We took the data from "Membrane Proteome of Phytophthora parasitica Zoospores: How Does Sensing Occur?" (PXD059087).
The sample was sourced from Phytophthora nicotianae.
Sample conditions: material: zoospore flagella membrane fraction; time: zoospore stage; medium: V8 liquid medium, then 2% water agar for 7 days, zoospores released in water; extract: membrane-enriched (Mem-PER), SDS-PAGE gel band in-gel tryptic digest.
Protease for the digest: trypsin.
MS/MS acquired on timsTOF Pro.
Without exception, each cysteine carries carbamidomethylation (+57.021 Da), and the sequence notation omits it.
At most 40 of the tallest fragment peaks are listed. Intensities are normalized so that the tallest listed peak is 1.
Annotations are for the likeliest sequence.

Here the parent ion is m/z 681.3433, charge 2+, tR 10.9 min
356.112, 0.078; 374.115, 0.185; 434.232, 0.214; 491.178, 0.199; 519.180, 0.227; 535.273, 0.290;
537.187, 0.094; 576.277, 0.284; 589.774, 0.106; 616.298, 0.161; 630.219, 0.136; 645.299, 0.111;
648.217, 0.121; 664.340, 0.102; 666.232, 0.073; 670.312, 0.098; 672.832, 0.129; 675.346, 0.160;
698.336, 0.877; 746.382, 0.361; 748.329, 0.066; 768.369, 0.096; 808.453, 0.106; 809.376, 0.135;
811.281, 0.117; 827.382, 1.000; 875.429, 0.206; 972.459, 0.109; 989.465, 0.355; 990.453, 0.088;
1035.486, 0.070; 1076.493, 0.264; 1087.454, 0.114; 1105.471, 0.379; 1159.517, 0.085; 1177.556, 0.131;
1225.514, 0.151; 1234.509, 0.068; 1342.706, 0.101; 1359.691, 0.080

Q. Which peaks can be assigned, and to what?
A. y(5) 576.277, b(6) 616.298, b(7)-NH3 670.312, precursor-NH3++ 672.832, y(6) 675.346, y(7) 746.382, y(8) 875.429, y(9) 989.465, y(10) 1076.493, y(11) 1177.556

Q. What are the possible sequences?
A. ALTSNEAVNADTR
Estimated probability: 99%
Also possible: none close
Probably co-isolated: EEDYEYTAESK (2+), giving y(5) 535.273, b(4) 537.187, b(5) 666.232, y(6) 698.336, y(7) 827.382, y(8) 990.453, y(9) 1105.471